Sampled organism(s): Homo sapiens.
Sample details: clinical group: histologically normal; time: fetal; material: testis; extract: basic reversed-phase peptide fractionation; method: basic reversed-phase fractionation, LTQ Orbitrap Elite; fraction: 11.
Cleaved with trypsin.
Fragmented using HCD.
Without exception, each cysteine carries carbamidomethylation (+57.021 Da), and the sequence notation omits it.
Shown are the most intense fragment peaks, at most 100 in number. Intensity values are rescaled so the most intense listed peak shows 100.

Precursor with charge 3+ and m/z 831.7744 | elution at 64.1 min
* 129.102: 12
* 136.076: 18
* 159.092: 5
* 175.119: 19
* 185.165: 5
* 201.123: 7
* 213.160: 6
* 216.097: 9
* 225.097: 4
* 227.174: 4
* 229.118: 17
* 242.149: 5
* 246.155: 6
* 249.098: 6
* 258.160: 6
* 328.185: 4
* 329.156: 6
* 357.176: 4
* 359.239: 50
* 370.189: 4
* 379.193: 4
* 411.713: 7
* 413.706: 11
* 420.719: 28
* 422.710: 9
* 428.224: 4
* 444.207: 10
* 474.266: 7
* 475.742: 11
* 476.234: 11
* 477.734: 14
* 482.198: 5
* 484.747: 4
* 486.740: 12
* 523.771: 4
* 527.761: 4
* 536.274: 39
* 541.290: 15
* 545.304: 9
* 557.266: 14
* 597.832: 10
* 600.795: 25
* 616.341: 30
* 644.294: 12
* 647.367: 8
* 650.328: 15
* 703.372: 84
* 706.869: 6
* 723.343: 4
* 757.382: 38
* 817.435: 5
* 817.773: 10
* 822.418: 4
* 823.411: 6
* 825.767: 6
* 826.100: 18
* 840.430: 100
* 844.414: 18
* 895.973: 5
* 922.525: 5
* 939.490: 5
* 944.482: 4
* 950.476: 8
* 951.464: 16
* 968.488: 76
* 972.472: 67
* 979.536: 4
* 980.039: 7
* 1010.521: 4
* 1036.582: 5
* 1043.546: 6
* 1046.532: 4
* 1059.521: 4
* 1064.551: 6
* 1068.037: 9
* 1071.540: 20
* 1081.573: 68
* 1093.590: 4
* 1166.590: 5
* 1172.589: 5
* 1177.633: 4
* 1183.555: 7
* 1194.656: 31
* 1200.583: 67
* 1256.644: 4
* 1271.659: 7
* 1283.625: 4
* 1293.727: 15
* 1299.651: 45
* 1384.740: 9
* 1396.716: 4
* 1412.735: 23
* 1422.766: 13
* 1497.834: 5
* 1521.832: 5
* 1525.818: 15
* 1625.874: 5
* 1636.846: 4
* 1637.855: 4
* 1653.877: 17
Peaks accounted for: 175.119 -> y(1) +R; 246.155 -> y(2) +A; 359.239 -> y(3) +I; 474.266 -> y(4) +D; 545.304 -> y(5) +A; 616.341 -> y(6) +A; 703.372 -> y(7) +S; 840.430 -> y(8) +H; 420.719 -> y(8)^2; 968.488 -> y(9) +Q; 484.747 -> y(9)^2; 1081.573 -> y(10) +L; 541.290 -> y(10)^2; 1194.656 -> y(11) +I; 597.832 -> y(11)^2; 1293.727 -> y(12) +V; 647.367 -> y(12)^2; 1422.766 -> y(13) +E; 1521.832 -> y(14) +V; 329.156 -> b(2) +(carb)-ER; 428.224 -> b(3) +V; 557.266 -> b(4) +E; 644.294 -> b(5) +S; 757.382 -> b(6) +L; 379.193 -> b(6)^2; 844.414 -> b(7) +S; 422.710 -> b(7)^2; 972.472 -> b(8) +Q; 486.740 -> b(8)^2; 1071.540 -> b(9) +V; 536.274 -> b(9)^2; 1200.583 -> b(10) +E; 600.795 -> b(10)^2; 1299.651 -> b(11) +V; 650.328 -> b(11)^2; 1412.735 -> b(12) +I; 706.869 -> b(12)^2; 1525.818 -> b(13) +L; 1653.877 -> b(14) +Q; 895.973 -> b(15)^2 +H; 939.490 -> b(16)^2 +S; 1010.521 -> b(18)^2 +AA; 1068.037 -> b(19)^2 +D; 822.418 -> y(8)-H2O; 823.411 -> y(8)-NH3; 411.713 -> y(8)-H2O^2; 950.476 -> y(9)-H2O; 951.464 -> y(9)-NH3; 475.742 -> y(9)-H2O^2; 476.234 -> y(9)-NH3^2; 1064.551 -> y(10)-NH3; 1177.633 -> y(11)-NH3; 370.189 -> b(6)-H2O^2; 413.706 -> b(7)-H2O^2; 477.734 -> b(8)-H2O^2; 527.761 -> b(9)-NH3^2; 1183.555 -> b(10)-NH3; 1636.846 -> b(14)-NH3; 1059.521 -> b(19)-NH3^2; 944.482 -> a(8); 1043.546 -> a(9); 1172.589 -> a(10); 1271.659 -> a(11); 1384.740 -> a(12); 1625.874 -> a(14); 825.767 -> prec-H2O^3; 826.100 -> prec-NH3^3; 185.165 -> internal-VI-CO; 201.123 -> internal-SL; 213.160 -> internal-VI; 216.097 -> internal-SQ; 225.097 -> internal-HS; 227.174 -> internal-IL; 229.118 -> internal-VE; 242.149 -> internal-LQ; 328.185 -> internal-VEV; 357.176 -> internal-QVE; 444.207 -> internal-SQVE; 1637.855 -> b(14)-NH3+i
Potential peptides:
1) (carb)-ERVESLSQVEVILQHSAADIAR (99%)
Modified residues: carbamylation on the N-terminus
Elemental formula: C105H177N33O37
Precursor error: +1.2 ppm
Bond coverage: 20 of 21
Species: Homo sapiens
Residues whose order the peaks leave open: E1-R2